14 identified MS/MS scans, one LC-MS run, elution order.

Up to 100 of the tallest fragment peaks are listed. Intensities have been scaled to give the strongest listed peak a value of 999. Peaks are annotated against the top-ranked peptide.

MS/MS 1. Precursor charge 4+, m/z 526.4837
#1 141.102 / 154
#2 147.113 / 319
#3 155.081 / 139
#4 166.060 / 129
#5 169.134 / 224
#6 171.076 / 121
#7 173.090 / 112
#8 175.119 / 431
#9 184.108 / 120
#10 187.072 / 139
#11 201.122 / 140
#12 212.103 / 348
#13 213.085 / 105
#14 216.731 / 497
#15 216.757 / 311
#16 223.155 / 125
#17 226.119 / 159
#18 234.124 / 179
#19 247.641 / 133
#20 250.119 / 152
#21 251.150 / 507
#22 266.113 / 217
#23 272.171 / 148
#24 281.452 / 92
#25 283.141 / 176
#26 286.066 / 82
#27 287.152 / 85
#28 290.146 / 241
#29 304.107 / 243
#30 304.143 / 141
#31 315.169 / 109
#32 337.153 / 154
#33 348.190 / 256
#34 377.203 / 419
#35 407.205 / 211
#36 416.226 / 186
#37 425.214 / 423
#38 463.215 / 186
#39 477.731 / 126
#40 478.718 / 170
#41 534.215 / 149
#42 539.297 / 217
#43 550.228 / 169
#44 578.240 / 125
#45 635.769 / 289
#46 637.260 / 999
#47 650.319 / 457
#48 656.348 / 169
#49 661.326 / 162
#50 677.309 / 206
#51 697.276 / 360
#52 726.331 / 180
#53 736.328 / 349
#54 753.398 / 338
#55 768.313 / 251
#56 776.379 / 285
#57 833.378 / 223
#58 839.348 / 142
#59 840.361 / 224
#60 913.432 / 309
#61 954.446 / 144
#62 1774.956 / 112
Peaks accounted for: 147.11 y1, 315.17 b3, 478.72 b9++, 550.23 y4, 635.77 b12++, 637.26 y5, 736.33 y6, 833.38 y7
Call: KGEDEDKGPPC[+57.0215]GPVSC[+57.0215]NEK, 90%
Precursor mass error: +0.6 ppm

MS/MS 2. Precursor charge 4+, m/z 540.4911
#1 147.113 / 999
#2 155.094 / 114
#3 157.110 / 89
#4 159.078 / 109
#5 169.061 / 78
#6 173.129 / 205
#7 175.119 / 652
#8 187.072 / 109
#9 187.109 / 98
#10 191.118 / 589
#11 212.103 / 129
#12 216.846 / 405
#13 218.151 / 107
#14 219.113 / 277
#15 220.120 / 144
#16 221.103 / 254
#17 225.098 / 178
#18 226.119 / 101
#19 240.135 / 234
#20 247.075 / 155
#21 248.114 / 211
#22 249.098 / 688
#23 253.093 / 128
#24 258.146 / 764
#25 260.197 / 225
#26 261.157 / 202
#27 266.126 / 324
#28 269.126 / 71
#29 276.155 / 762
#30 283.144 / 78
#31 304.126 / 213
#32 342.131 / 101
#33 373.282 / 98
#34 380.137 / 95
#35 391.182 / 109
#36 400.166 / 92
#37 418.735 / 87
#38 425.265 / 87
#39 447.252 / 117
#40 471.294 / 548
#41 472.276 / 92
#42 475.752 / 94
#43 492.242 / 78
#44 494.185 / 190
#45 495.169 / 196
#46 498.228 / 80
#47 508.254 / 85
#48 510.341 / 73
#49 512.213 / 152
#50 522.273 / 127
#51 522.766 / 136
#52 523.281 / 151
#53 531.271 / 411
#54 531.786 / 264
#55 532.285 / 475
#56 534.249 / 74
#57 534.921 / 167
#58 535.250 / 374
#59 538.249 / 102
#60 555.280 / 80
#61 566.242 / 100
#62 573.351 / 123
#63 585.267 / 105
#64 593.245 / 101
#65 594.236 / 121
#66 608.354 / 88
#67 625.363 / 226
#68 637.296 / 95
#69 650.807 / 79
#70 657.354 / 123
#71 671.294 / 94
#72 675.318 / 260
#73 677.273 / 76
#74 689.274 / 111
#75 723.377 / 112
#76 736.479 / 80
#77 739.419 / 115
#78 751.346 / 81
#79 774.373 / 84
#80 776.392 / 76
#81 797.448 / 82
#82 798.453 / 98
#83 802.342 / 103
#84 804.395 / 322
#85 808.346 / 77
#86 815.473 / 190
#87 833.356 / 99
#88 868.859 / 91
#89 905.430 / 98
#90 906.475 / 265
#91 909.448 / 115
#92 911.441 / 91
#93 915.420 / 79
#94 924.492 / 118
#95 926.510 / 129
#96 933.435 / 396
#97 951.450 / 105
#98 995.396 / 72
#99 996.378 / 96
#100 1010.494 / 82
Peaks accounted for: 147.11 y1, 191.12 a2, 219.11 b2, 258.15 y2-H2O, 276.16 y2, 391.18 y3, 538.25 y4, 650.81 y11++, 671.29 y18+++, 675.32 y5, 774.37 y6, 802.34 b15-H2O++, 808.35 y14++, 911.44 y7
Call: FATSHDAESSQSHVHFDEK, 99%
Precursor mass error: +0.1 ppm

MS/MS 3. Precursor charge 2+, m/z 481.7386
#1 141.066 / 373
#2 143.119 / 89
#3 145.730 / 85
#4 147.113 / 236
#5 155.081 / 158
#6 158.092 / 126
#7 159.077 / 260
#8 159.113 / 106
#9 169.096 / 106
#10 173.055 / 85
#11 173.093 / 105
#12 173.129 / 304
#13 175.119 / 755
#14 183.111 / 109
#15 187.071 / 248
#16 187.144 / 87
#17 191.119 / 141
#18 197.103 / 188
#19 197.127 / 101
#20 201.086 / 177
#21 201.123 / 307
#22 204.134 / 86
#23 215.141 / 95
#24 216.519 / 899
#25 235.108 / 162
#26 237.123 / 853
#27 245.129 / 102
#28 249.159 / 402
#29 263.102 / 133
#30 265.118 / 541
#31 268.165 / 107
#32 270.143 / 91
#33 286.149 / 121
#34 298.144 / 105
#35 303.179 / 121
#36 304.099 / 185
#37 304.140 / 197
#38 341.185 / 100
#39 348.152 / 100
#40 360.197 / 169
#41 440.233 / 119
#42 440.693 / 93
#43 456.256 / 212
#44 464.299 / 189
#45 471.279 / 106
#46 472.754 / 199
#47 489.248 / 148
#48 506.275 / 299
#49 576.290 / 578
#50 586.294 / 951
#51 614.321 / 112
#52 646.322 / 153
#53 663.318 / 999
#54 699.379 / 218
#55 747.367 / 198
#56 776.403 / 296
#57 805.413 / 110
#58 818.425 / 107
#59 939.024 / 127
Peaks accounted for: 158.09 y1-NH3, 159.08 a2, 175.12 y1, 187.07 b2, 286.15 y2-NH3, 303.18 y2, 576.29 y4, 663.32 y5, 776.40 y6
Call: ADLSSWQR, 99%
Precursor mass error: +0.9 ppm

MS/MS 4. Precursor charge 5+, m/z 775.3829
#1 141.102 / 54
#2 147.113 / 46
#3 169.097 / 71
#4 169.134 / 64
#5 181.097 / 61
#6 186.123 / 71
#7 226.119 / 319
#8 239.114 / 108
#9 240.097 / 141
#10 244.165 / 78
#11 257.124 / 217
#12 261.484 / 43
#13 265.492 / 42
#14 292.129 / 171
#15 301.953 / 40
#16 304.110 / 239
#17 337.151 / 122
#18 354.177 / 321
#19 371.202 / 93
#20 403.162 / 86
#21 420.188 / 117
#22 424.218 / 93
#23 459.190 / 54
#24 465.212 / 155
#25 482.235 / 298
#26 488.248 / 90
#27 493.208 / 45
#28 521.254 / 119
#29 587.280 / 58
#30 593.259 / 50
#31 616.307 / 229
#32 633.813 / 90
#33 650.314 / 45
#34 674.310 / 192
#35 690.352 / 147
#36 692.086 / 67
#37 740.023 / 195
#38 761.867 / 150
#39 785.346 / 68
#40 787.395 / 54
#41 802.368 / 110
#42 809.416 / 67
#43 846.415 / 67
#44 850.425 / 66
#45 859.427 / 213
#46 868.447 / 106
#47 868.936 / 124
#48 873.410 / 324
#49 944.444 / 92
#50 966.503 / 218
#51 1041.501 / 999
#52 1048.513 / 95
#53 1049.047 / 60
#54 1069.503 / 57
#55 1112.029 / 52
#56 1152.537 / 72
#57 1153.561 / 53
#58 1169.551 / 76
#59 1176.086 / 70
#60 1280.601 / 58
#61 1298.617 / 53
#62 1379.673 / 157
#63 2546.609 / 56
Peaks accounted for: 141.10 internal-PA-CO, 147.11 y1, 169.10 internal-PA, 226.12 internal-PQ, 257.12 internal-QQ, 292.13 internal-YQ, 354.18 internal-QQP, 420.19 internal-YQQ, 424.22 y4, 482.24 internal-QQQP, 488.25 internal-PVYQ, 521.25 y10++, 587.28 y5, 616.31 internal-PVYQQ, 633.81 b10++, 674.31 y6, 690.35 b11++, 761.87 y14++, 785.35 y7-NH3, 802.37 y7, 859.43 b22+++, 873.41 y8, 944.44 y9, 966.50 b17++, 1041.50 y10, 1069.50 y19++, 1152.54 y11-NH3, 1169.55 y11, 1176.09 b20++, 1280.60 y12-NH3, 1379.67 b11
Call: RPQEQQQPHHIPASTPVYQQPQQQPAAQSYGGYK, 90%
Precursor mass error: +0.1 ppm

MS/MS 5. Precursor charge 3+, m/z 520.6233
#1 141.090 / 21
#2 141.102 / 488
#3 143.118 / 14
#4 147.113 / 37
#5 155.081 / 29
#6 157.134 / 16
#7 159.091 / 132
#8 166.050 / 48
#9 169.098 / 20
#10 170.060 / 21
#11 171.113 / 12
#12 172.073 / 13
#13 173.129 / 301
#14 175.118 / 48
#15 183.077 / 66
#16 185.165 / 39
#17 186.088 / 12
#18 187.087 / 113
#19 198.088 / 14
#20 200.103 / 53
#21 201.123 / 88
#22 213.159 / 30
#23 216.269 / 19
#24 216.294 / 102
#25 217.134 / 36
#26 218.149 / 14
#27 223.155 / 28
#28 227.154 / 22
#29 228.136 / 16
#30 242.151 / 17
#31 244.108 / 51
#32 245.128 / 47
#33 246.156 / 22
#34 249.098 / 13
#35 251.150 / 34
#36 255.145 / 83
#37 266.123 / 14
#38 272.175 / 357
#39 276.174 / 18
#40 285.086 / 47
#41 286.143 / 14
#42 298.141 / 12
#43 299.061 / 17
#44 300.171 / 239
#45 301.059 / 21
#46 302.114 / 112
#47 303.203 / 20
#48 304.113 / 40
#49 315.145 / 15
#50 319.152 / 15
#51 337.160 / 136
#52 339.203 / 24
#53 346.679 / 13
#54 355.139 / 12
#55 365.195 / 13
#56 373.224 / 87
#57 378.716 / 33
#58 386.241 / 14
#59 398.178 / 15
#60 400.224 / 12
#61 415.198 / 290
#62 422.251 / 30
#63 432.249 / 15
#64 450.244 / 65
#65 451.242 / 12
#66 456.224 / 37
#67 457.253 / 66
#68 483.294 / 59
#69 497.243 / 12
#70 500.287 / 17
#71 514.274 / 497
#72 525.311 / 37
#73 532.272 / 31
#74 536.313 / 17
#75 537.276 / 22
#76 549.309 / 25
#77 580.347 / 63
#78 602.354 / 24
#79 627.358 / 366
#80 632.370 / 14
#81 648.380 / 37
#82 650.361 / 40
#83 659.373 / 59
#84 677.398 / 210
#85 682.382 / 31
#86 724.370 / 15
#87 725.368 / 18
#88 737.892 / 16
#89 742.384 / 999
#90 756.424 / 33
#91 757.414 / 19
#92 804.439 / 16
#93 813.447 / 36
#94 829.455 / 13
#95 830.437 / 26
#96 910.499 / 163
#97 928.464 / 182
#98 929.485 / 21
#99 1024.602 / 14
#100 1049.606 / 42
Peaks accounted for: 147.11 y1, 173.13 a2, 201.12 b2, 303.20 y3, 378.72 y8++, 400.22 b4, 432.25 y4, 451.24 b9++, 537.28 b5, 602.35 y6, 650.36 b6, 659.37 y7, 756.42 y8, 804.44 b8, 813.45 y9, 910.50 y10
Call: SLAQHIPGPGGIEGVK, 90%
Precursor mass error: +0.9 ppm

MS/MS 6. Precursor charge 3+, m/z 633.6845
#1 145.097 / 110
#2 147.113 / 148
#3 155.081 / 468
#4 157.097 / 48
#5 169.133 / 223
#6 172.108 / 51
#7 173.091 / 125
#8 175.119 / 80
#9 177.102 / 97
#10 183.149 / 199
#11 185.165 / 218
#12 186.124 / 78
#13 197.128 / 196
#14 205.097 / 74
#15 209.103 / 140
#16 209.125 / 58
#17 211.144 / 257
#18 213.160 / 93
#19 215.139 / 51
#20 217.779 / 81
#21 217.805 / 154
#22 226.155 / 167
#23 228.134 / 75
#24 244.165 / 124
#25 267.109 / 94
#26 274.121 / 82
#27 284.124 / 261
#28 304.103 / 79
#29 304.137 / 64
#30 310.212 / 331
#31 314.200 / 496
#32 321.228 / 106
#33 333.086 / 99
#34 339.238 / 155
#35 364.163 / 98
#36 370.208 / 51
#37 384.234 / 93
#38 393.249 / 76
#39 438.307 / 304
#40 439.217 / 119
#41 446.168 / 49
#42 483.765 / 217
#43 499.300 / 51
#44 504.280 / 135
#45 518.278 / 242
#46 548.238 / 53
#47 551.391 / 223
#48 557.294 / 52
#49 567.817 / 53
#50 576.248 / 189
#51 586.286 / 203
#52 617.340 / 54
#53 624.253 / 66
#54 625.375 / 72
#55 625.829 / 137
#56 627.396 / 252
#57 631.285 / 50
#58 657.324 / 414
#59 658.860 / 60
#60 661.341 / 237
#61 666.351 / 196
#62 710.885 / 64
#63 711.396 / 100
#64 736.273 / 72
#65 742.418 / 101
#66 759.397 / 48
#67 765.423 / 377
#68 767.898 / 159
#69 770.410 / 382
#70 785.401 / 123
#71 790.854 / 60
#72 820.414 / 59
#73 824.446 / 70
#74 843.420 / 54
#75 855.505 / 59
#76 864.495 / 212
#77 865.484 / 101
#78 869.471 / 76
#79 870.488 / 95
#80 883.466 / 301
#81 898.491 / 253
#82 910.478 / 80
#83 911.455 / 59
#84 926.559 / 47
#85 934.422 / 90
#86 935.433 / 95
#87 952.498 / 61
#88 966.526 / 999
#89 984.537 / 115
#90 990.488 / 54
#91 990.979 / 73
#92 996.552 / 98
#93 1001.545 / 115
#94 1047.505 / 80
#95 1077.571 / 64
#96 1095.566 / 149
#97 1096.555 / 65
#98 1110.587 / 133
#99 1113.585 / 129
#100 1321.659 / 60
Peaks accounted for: 175.12 y1, 518.28 b8++, 567.82 b9++, 617.34 b10++, 625.38 b5, 658.86 b11-H2O++, 666.35 y5, 765.42 y6, 785.40 b6, 864.50 y7, 898.49 b7, 984.54 y8-NH3, 1001.55 y8
Call: RQLLNC[+57.0215]LHVVTLYNR, 90%
Precursor mass error: +0.4 ppm
Another precursor seems to contribute: KPLVLC[+57.0215]GDLNVAHEEIDLRNPK (4+, m/z 633.34): 147.11 y1, 226.16 b2, 244.17 y2, 339.24 b3, 438.31 b4, 551.39 b5, 627.40 y5, 742.42 y6, 855.51 y7, 883.47 b8, 996.55 b9, 1110.59 b10, 1113.59 y9

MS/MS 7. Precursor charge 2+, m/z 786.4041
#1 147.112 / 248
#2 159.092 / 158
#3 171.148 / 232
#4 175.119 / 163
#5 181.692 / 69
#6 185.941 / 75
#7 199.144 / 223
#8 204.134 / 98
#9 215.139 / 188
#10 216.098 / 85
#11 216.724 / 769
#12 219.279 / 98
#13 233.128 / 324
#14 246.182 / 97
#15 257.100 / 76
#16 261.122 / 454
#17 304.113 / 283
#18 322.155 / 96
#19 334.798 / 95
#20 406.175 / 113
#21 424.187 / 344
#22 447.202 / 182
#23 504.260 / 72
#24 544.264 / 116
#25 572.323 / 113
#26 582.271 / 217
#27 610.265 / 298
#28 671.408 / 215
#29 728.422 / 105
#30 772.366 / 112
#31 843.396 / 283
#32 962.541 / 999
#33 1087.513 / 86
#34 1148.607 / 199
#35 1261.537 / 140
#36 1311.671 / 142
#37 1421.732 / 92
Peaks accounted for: 159.09 imm W, 215.14 y2-H2O, 233.13 a2, 261.12 b2, 406.18 b3-H2O, 424.19 b3, 447.20 internal-PYW, 572.32 y5, 582.27 a4, 610.27 b4, 728.42 y6, 962.54 y8, 1148.61 y9, 1311.67 y10
Call: YPYWPHRPIETL, 90%
Precursor mass error: +0.3 ppm

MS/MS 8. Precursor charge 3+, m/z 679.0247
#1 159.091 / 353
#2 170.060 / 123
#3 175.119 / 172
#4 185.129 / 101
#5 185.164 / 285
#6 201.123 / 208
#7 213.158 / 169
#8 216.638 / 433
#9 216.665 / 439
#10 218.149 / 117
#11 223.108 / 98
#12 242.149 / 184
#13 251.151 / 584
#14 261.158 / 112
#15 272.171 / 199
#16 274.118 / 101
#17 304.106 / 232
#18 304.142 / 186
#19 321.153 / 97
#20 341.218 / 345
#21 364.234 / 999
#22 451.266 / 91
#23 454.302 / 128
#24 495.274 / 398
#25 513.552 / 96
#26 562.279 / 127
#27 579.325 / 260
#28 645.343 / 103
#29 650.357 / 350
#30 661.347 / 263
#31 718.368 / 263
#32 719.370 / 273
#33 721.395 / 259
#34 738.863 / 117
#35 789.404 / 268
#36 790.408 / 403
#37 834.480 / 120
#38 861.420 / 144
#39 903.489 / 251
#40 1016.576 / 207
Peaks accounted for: 175.12 y1, 201.12 b2, 321.15 y2-NH3, 451.27 y3, 579.33 y5, 650.36 y6, 721.40 y7, 834.48 y8, 861.42 y17++
Call: LSLPPHEGPGSELAAGALYR, 90%
Precursor mass error: -0.6 ppm
Another precursor seems to contribute: IVQLLAGVADQTK (2+, m/z 678.40): 213.16 b2, 341.22 b3, 454.30 b4, 562.28 y5, 661.35 y6, 718.37 y7, 789.40 y8

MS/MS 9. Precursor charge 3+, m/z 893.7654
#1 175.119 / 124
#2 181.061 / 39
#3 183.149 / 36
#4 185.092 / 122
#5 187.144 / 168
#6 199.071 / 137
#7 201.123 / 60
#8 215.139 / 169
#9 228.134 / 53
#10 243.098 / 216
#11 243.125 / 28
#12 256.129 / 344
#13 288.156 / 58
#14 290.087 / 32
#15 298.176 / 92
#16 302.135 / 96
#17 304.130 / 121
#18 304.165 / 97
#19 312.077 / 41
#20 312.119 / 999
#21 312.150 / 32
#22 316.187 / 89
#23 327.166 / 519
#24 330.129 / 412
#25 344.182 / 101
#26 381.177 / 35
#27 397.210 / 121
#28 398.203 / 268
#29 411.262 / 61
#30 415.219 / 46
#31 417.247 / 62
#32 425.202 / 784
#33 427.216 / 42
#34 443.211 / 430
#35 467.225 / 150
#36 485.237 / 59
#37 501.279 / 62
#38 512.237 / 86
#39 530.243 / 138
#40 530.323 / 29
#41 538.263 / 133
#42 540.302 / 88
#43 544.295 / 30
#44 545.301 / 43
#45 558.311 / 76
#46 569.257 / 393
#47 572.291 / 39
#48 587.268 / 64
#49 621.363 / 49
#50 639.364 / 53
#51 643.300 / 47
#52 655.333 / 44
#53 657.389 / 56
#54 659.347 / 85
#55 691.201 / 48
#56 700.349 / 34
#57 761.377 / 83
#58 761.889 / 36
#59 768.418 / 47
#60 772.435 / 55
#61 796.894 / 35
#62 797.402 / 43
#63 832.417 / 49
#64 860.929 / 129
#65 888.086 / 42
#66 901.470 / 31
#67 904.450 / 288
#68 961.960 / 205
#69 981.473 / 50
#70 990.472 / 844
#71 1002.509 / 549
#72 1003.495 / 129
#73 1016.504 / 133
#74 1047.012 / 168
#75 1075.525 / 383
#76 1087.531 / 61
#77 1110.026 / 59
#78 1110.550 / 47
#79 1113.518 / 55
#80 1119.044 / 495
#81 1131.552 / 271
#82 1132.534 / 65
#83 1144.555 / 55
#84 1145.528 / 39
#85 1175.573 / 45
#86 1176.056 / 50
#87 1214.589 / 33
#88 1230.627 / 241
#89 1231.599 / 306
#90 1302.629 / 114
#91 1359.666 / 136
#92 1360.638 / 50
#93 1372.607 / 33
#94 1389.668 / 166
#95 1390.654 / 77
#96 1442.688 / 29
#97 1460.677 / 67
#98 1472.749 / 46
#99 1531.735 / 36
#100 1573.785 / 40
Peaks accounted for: 175.12 y1, 201.12 internal-SL, 228.13 internal-GLG, 243.10 b2, 288.16 internal-SLS, 302.14 a3, 312.12 b3-H2O, 330.13 b3, 415.22 a4, 425.20 b4-H2O, 443.21 b4, 512.24 b5-H2O, 530.24 b5, 569.26 b6-H2O, 587.27 b6, 700.35 b7, 761.38 y16++, 796.89 y17++, 797.40 y17++ M+1, 832.42 y18++, 860.93 y19++, 888.09 precursor-NH3+++, 904.45 y20++, 961.96 y21++, 981.47 y22-H2O++, 990.47 y22++, 1047.01 y23++, 1075.53 y24++, 1110.03 y25-H2O++, 1119.04 y25++, 1175.57 y26++
Call: [+42.0106]-AESLSGLGDSGAAGAAALSSASSETGTRR, 90%
Precursor mass error: +0.0 ppm
Another precursor seems to contribute: TITLEVEPSDTIENVK (2+, m/z 894.47): 215.14 b2, 316.19 b3, 558.31 b5, 1002.51 y9, 1131.55 y10, 1359.67 y12, 1472.75 y13, 1573.79 y14

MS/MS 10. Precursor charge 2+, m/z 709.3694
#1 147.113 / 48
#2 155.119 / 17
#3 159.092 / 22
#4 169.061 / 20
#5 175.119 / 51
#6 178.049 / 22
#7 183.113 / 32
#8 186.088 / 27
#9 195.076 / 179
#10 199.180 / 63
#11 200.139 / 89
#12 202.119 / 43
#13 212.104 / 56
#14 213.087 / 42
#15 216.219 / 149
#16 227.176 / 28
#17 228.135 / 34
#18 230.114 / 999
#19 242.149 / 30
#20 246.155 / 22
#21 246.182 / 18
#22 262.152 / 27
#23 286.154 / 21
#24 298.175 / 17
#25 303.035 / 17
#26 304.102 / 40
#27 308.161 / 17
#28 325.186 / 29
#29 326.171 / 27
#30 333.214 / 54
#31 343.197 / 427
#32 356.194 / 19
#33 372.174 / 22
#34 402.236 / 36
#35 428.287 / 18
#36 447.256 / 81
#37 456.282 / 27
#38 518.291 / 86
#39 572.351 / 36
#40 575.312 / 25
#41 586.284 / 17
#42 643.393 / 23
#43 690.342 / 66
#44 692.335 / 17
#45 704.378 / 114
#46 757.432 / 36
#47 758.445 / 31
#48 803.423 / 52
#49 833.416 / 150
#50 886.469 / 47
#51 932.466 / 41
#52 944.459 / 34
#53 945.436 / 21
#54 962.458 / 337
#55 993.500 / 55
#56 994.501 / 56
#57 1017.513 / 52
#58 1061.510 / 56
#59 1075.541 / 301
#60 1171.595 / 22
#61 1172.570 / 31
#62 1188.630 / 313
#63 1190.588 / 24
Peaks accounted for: 147.11 y1, 159.09 imm W, 186.09 internal-AN, 199.18 internal-LI-CO, 202.12 a2, 212.10 b2-H2O, 213.09 b2-NH3, 227.18 internal-LI, 230.11 b2, 242.15 internal-QL, 246.18 y2, 325.19 b3-H2O, 326.17 b3-NH3, 333.21 y3, 343.20 b3, 372.17 internal-IEE, 428.29 a4, 447.26 y4, 456.28 b4, 518.29 y5, 704.38 y6, 833.42 y7, 945.44 y8-NH3, 962.46 y8, 1075.54 y9, 1171.60 y10-NH3, 1172.57 b10, 1188.63 y10
Call: TQLIEEWANSVK, 99%
Precursor mass error: -0.5 ppm
Another precursor seems to contribute: NLQEEIDALESR (2+, m/z 708.85): 175.12 y1, 228.14 b2, 262.15 y2, 356.19 b3, 575.31 y5, 690.34 y6, 803.42 y7, 932.47 y8, 1061.51 y9

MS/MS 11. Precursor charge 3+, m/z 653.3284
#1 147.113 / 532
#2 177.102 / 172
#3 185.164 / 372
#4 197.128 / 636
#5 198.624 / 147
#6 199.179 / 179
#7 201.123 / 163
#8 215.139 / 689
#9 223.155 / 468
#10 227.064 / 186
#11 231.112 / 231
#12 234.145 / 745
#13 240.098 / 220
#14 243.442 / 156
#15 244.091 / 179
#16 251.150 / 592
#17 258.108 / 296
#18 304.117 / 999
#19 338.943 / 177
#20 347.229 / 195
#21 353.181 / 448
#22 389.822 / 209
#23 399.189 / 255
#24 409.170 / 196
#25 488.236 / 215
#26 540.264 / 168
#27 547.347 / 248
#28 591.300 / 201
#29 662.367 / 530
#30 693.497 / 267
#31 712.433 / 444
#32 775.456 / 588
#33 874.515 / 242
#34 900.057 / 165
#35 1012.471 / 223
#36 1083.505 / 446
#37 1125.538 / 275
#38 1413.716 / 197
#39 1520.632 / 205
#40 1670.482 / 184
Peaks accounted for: 147.11 y1, 223.16 a2, 234.15 y2, 251.15 b2, 591.30 y5, 1012.47 b8, 1125.54 b9
Call: HLMRPDFDLLEDIESK, 90%
Precursor mass error: +0.9 ppm

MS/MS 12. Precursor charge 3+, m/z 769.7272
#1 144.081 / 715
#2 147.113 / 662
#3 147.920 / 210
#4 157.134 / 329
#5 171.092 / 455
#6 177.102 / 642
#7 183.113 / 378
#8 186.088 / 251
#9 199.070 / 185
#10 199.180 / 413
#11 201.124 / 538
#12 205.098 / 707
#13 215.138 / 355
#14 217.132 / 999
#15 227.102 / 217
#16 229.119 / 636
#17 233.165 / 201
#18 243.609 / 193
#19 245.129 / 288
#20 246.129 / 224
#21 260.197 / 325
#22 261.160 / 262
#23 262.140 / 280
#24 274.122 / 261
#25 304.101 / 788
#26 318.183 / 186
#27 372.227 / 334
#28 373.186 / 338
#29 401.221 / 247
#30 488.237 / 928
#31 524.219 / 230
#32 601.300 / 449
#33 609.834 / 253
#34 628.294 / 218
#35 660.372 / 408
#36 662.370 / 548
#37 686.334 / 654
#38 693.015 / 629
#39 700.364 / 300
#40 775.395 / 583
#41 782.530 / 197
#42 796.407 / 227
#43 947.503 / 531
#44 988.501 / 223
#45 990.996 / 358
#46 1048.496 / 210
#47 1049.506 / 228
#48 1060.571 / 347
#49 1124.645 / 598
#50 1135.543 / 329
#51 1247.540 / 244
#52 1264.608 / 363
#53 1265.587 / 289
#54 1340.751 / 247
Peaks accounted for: 147.11 y1, 260.20 y2, 660.37 b5, 662.37 y6, 775.40 b6, 947.50 y9, 991.00 y18++, 1048.50 b9, 1049.51 b9 M+1, 1060.57 y10
Call: LRGWFDSEGQALDGISISDLK, 90%
Precursor mass error: +2.4 ppm

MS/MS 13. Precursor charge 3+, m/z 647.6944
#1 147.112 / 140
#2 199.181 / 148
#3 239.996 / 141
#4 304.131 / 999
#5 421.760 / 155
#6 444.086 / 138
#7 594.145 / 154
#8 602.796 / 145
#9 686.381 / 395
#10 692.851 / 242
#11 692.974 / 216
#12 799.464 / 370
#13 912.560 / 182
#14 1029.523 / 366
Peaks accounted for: 147.11 y1, 686.38 b6, 799.46 b7, 1029.52 y8
Call: TRTDVLILPEEVEWIK, 90%
Precursor mass error: -0.3 ppm

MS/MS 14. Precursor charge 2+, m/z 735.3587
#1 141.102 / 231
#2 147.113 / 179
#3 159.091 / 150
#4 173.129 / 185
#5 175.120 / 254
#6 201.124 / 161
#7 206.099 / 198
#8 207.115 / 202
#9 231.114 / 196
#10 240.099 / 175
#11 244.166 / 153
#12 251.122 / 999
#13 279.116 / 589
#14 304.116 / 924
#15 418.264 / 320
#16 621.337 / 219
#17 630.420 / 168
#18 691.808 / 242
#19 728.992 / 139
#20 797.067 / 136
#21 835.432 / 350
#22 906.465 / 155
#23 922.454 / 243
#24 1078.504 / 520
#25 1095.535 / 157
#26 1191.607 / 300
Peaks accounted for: 175.12 y1, 251.12 a2, 279.12 b2, 621.34 y5, 835.43 y7, 906.47 y8, 1078.50 y10, 1095.54 b10, 1191.61 y11
Call: MFLGDAVDVFEAR, 99%
Precursor mass error: +0.5 ppm

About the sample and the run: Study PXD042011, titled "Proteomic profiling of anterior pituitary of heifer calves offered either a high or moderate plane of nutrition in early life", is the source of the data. This sample is of Bos taurus origin. The study asks how an enhanced plane of nutrition in early life affects the anterior pituitary proteome of heifer calves. Calves were fed a high or moderate plane of nutrition from 3 to 21 weeks of age. Anterior pituitary tissue was then harvested for label-free proteomics. The sample: material: anterior pituitary; time: 21 weeks of age. The protease used was trypsin. Fragmentation was carried out by HCD, with Q Exactive HF as the instrument.